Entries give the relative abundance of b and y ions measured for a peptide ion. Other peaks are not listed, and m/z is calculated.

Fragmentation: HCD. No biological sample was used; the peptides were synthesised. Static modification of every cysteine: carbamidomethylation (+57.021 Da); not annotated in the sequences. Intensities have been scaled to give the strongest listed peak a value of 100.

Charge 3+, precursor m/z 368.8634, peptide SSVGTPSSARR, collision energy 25
[175.071,13] b2
[175.119,21] y1
[337.191,24] y6++
[387.714,7] y7++
[416.225,100] y8++
[465.759,73] y9++
[489.289,1] y4
[509.275,13] y10++
[576.321,2] y5
[831.443,1] y8

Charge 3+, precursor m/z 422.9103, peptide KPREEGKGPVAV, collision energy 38
[118.086,100] y1
[189.123,75] y2
[226.155,21] b2
[349.185,7] b6++
[382.256,7] b3
[413.233,15] b7++
[441.743,30] b8++
[490.270,11] b9++
[569.814,11] y11++
[640.341,12] b5
[697.363,98] b6
[825.458,55] b7
[882.479,26] b8

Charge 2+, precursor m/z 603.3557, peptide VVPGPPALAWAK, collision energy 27
[147.113,1] y1
[199.144,4] b2
[218.150,1] y2
[353.218,1] b4
[378.724,1] y7++
[404.229,1] y3
[427.250,35] y8++
[455.761,1] y9++
[475.266,1] y4
[504.287,100] y10++
[553.821,1] y11++
[588.350,1] y5
[659.388,1] y6
[756.440,5] y7
[853.493,4] y8
[910.515,7] y9
[1007.567,14] y10

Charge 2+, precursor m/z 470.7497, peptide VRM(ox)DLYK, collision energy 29
[147.113,100] y1
[310.176,32] y2
[423.260,14] y3
[518.239,60] b4
[631.323,68] b5
[794.387,81] b6

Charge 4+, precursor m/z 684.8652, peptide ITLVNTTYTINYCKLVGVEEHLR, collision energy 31
[175.119,13] y1
[215.139,77] b2
[554.305,30] y4
[670.361,9] y11++
[683.347,15] y5
[808.914,60] y13++
[839.437,100] y7
[865.456,30] y14++
[915.980,82] y15++
[938.505,47] y8
[997.512,84] y16++
[1048.036,53] y17++
[1051.589,24] y9
[1098.560,50] y18++
[1155.581,55] y19++

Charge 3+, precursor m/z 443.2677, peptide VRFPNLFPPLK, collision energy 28
[147.113,3] y1
[202.126,1] b3++
[227.655,11] y4++
[250.653,1] b4++
[256.177,3] b2
[260.197,2] y2
[301.189,3] y5++
[307.674,8] b5++
[357.250,16] y3
[364.216,7] b6++
[403.245,9] b3
[437.750,1] b7++
[454.302,100] y4
[486.277,1] b8++
[536.813,1] y9++
[601.371,16] y5
[614.341,38] b5
[614.864,2] y10++
[714.455,3] y6
[727.425,41] b6
[828.498,1] y7
[874.493,3] b7

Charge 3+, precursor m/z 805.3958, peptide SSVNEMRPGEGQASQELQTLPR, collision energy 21
[175.119,2] y1
[272.172,39] y2
[385.256,10] y3
[486.303,15] y4
[492.777,5] y8++
[536.293,4] y9++
[544.245,5] b10++
[571.812,2] y10++
[572.756,2] b11++
[614.362,21] y5
[635.841,2] y11++
[636.786,16] b12++
[648.266,2] b6
[664.352,5] y12++
[672.304,23] b13++
[715.820,11] b14++
[727.446,20] y6
[779.849,11] b15++
[804.367,15] b7
[805.910,100] y15++
[844.371,16] b16++
[856.489,18] y7
[883.961,9] y16++
[900.913,10] b17++
[901.420,10] b8
[964.942,8] b18++
[984.547,13] y8
[1015.466,8] b19++
[1071.024,3] y19++
[1071.579,19] y9
[1072.008,8] b20++
[1087.484,6] b10
[1142.616,10] y10
[1343.601,3] b13

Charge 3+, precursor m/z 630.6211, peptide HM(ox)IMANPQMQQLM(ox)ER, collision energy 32
[175.119,27] y1
[265.117,5] b4++
[285.102,14] b2
[304.162,8] y2
[398.186,10] b3
[406.183,21] b7++
[410.703,5] y6++
[451.197,19] y3
[529.226,19] b4
[535.733,7] b9++
[564.281,17] y4
[588.779,22] y9++
[600.263,24] b5
[692.340,26] y5
[714.306,100] b6
[803.381,7] y13++
[820.398,28] y6
[939.418,13] b8
[951.439,43] y7
[1079.497,7] y8

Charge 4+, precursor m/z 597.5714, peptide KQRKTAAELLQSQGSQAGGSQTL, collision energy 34
[132.102,62] y1
[233.150,52] y2
[257.161,1] b2
[342.873,3] b9+++
[357.224,2] b6++
[361.208,2] y3
[380.568,4] b10+++
[392.743,3] b7++
[413.262,2] b3
[423.254,8] b11+++
[452.265,7] b12+++
[457.264,17] b8++
[494.951,2] b13+++
[513.806,84] b9++
[513.958,17] b14+++
[542.969,7] b15+++
[562.283,2] y6
[570.348,100] b10++
[585.655,3] b16+++
[609.334,8] b17+++
[633.320,3] y7
[634.378,67] b11++
[647.348,3] b19+++
[676.359,2] b20+++
[677.894,27] b12++
[713.442,2] b6
[741.923,21] b13++
[770.434,18] b14++
[784.479,2] b7
[813.950,12] b15++
[877.979,12] b16++
[913.521,9] b8
[942.008,3] b18++
[970.519,5] b19++
[1014.035,3] b20++
[1026.605,4] b9
[1139.690,4] b10
[1267.748,1] b11